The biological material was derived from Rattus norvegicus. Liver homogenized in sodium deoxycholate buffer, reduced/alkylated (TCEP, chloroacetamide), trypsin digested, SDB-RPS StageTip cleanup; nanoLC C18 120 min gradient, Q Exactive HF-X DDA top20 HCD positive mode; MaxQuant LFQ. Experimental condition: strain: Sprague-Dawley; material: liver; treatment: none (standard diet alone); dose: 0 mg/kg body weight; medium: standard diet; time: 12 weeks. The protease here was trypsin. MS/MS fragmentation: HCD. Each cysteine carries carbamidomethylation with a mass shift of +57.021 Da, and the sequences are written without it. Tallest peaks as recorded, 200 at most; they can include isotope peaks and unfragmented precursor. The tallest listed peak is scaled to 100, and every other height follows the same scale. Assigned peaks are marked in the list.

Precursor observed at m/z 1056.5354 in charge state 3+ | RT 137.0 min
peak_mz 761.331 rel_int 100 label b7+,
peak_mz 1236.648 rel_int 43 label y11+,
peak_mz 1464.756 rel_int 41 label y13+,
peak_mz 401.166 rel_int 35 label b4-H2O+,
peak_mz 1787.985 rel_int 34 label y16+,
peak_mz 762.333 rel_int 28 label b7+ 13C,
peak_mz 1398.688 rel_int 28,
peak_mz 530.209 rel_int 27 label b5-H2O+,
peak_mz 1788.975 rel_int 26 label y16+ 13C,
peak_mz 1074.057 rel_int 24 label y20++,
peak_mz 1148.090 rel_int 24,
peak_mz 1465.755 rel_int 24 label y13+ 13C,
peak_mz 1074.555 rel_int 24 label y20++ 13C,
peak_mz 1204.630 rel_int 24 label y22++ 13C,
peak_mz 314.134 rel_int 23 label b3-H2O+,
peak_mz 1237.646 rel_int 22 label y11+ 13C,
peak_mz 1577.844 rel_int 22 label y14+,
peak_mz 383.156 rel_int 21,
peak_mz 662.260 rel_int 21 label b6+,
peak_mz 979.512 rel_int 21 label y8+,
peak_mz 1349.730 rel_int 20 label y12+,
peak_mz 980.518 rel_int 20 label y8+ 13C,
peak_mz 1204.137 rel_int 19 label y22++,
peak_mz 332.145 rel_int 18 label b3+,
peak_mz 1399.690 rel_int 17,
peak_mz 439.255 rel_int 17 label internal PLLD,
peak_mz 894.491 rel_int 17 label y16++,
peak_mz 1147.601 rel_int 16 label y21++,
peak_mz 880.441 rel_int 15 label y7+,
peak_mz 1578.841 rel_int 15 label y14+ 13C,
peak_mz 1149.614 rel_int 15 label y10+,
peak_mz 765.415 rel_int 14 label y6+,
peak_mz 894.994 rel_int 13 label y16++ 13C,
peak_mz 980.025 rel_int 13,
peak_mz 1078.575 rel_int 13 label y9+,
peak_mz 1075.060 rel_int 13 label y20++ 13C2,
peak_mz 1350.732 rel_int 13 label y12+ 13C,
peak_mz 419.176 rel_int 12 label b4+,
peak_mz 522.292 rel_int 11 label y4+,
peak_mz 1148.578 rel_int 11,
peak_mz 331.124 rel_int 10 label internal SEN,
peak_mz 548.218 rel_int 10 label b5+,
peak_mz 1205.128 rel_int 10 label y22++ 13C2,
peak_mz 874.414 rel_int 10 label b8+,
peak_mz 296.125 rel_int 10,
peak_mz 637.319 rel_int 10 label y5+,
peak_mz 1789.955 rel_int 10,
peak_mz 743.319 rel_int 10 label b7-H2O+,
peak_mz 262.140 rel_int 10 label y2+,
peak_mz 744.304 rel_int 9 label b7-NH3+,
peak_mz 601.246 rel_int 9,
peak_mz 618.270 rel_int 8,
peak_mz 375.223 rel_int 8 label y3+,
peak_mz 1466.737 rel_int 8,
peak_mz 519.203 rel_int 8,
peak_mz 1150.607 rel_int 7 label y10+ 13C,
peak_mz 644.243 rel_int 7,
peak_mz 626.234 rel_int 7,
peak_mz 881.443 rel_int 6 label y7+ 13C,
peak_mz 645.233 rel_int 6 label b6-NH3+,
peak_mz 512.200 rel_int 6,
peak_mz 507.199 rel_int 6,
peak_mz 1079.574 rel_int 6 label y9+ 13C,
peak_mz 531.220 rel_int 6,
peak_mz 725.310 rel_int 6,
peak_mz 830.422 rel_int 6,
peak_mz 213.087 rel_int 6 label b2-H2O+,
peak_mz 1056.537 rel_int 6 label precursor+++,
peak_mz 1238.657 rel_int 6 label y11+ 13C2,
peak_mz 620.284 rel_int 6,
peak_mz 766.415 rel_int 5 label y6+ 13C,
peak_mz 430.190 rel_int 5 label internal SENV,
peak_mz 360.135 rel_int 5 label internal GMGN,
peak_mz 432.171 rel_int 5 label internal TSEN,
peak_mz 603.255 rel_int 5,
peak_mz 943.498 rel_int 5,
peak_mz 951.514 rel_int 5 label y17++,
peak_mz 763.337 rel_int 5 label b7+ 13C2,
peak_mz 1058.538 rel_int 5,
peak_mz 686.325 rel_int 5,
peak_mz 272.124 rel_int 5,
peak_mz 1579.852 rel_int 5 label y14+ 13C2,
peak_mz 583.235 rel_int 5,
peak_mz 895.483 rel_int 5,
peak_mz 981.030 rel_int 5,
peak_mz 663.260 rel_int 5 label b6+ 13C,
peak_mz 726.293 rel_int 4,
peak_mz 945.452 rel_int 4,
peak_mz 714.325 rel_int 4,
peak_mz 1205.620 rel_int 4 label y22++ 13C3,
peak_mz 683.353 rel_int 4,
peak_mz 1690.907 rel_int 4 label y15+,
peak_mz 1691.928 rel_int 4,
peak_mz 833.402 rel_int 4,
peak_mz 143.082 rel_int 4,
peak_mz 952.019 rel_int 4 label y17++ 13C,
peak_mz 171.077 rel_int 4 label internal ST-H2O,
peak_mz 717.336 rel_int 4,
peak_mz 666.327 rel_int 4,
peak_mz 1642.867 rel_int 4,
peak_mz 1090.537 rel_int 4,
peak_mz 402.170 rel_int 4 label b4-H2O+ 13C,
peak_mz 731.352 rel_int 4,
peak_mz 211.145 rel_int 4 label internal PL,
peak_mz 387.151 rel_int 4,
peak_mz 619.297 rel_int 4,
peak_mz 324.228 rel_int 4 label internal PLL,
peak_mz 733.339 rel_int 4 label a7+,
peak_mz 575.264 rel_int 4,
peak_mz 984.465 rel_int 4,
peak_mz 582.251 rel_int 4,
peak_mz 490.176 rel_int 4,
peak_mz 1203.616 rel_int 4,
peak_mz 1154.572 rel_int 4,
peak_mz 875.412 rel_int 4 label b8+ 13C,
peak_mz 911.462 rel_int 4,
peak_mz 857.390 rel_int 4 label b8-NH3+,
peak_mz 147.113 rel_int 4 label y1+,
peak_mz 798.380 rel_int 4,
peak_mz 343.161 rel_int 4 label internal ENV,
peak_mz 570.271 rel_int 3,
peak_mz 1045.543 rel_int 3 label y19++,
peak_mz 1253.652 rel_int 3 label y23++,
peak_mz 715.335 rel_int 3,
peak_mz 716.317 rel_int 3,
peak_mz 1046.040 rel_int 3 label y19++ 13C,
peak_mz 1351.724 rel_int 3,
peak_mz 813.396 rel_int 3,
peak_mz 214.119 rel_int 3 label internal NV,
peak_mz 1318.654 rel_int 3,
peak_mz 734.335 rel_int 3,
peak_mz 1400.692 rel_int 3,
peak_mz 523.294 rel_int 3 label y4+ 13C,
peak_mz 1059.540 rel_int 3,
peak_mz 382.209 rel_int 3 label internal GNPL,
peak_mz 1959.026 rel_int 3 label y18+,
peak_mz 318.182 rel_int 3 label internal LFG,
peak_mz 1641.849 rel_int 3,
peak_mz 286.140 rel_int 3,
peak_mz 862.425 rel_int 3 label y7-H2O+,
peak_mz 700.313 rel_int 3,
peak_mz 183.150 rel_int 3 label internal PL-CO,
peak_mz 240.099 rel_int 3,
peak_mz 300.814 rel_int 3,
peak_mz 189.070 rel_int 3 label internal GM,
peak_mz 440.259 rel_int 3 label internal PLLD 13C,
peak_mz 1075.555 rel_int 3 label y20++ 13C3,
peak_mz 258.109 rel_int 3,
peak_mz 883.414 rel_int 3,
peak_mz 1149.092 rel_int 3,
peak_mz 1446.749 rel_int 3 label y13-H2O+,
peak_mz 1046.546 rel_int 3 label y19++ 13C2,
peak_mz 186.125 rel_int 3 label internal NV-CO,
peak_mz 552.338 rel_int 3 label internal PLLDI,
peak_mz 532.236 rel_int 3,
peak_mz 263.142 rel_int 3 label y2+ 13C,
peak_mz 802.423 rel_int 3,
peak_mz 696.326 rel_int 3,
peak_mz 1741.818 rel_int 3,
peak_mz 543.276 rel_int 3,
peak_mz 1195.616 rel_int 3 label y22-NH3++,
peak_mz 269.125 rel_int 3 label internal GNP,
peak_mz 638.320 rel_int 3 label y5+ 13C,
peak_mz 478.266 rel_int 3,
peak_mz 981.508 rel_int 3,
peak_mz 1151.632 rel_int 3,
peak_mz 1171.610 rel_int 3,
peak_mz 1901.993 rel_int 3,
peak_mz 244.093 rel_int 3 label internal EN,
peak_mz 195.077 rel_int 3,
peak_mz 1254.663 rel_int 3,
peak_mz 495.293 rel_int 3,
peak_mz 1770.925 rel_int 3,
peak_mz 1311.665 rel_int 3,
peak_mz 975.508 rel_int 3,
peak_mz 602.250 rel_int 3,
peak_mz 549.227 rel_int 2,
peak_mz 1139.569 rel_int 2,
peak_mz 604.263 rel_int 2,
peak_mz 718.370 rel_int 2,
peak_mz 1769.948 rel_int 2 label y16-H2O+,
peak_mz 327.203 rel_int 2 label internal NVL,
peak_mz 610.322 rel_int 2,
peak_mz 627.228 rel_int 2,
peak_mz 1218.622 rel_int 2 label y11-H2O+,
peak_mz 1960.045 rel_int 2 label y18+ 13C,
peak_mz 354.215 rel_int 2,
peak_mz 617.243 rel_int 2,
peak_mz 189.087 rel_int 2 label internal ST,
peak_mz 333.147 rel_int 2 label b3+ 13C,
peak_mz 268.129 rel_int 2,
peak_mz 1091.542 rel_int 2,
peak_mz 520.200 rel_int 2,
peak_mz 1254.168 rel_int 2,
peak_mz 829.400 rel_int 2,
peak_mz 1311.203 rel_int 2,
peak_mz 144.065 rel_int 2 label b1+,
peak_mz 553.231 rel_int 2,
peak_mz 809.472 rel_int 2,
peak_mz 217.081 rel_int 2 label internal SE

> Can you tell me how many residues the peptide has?
Residues: 29.

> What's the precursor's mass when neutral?
It is 3166.584 Da, since (m/z − 1.00728) × 3 gives that value.

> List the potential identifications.
  (+42.01)-TSTSENVLFGMGNPLLDISAVVDKDFLDK (0.99)

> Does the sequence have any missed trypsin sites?
1 skipped, after K24.